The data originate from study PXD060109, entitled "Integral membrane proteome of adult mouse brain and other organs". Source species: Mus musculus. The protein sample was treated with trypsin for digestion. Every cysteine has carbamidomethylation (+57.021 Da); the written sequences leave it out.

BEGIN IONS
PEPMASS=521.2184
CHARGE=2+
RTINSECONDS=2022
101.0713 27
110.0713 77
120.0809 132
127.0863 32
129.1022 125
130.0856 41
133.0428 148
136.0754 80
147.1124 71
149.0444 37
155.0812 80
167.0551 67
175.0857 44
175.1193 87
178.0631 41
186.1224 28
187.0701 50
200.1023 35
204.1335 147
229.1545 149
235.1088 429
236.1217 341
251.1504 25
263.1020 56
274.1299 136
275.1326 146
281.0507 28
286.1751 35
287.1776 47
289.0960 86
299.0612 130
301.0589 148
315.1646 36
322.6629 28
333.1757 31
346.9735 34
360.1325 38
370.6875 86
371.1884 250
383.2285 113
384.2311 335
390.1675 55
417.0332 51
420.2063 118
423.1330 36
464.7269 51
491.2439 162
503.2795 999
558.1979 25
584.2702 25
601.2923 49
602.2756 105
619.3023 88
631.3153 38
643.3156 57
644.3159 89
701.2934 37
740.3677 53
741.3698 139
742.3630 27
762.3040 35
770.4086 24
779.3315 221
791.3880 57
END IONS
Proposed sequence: DFCQASEGK
ID confidence: secure, 99%
PTMs: only the fixed ones
Formula: C42H64N12O17S
Bonds covered: 7 of 8
Observed mass: 1040.422 Da
Cleavage: one end was not made by the enzyme
What each peak is: 235.1088 a2+, 779.3315 y7+, 491.2439 y5+, 133.0428 immonium C(cam), 204.1335 y2+, 120.0809 immonium F, 129.1022 y1-H2O+, 420.2063 y4+, 602.2756 y6-NH3+, 619.3023 y6+, 147.1124 y1+, 263.1020 b2+, 390.1675 y7++, 601.2923 y6-H2O+, 130.0856 y1-NH3+, 360.1325 int(CQA), 423.1330 b3+, 315.1646 y3-H2O+, 762.3040 y7-NH3+, 333.1757 y3+, 186.1224 y2-H2O+, 101.0713 immonium Q